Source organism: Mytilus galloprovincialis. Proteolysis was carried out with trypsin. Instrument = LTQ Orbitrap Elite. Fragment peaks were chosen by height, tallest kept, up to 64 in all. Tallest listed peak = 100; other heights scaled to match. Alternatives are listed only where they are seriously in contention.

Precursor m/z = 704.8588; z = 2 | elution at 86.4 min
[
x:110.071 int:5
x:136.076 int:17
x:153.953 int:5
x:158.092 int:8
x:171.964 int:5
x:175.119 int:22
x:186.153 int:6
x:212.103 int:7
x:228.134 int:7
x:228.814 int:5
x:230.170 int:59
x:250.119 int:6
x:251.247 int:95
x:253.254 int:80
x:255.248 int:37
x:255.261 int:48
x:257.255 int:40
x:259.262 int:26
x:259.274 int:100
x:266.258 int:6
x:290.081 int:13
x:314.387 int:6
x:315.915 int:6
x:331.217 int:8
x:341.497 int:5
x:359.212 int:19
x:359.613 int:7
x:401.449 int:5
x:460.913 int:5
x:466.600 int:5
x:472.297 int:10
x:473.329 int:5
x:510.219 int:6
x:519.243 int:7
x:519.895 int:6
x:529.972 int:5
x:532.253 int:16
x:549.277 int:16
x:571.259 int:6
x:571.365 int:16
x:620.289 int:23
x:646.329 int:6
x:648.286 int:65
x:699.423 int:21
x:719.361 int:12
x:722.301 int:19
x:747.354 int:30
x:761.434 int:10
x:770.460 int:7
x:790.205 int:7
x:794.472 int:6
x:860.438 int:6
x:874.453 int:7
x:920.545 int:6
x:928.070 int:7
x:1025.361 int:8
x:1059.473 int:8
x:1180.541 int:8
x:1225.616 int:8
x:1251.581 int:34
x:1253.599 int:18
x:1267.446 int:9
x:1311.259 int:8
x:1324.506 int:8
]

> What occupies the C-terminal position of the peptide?
That is arginine (R).

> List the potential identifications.
1. (+229.16)-EC(+57.02)EVLPNYR [0.98]

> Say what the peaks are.
648.286	b(3)
230.170	intact tag
747.354	b(4)
620.289	a(3)
175.119	y(1)
359.212	b(1)
136.076	immonium Y
532.253	y(4)-NH3
549.277	y(4)
719.361	a(4)
761.434	y(6)
331.217	a(1)
158.092	y(1)-NH3
519.243	b(2)
860.438	b(5)

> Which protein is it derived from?
P-type domain-containing protein (MGAL_10B015220, A0A8B6D9K2), residues 164 to 172.

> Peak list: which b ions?
b1, b2, b3, b4 and b5.